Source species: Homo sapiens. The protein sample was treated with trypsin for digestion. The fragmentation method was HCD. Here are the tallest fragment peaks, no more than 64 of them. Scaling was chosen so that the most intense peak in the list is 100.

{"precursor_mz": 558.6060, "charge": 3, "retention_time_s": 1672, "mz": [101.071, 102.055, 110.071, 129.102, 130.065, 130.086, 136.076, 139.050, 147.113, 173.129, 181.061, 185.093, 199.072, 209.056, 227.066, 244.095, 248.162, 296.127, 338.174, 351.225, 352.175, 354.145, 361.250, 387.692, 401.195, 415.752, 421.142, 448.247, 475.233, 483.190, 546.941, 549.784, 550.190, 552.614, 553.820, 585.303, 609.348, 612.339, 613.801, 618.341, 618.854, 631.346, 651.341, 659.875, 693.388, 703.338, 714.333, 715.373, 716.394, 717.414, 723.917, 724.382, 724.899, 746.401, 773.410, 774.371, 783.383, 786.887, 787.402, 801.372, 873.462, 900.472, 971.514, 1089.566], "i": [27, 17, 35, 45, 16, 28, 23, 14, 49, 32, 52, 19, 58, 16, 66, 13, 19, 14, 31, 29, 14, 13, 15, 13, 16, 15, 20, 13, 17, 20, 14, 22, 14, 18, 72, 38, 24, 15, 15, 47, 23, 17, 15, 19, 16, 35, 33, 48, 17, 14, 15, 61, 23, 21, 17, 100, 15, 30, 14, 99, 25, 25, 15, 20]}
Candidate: TVRWC[+57.0215]AVSEHEATK [secure, 99%]
Modified residues: carbamidomethylation on C5; Theoretical neutral mass: 1672.7991 Da; Mass error: -1.8 ppm; Matched intensity: 41%; Species: Homo sapiens; Measured neutral mass: 1672.796 Da; Order not fixed by the main ion series: V2-C5, E11-A12
Annotation: 147.113 = y1, 248.162 = y2, 448.247 = y4, 585.303 = y5, 714.333 = y6, 801.372 = y7, 401.195 = y7^2, 786.887 = y13^2, 703.338 = b5, 352.175 = b5^2, 774.371 = b6, 387.692 = b6^2, 873.462 = b7, 613.801 = b10^2, 129.102 = y1-H2O, 130.086 = y1-NH3, 783.383 = y7-H2O, 173.129 = a2, 552.614 = parent-H2O^3, 354.145 = internal SEH, 483.190 = internal SEHE, 102.055 = immonium E, 110.071 = immonium H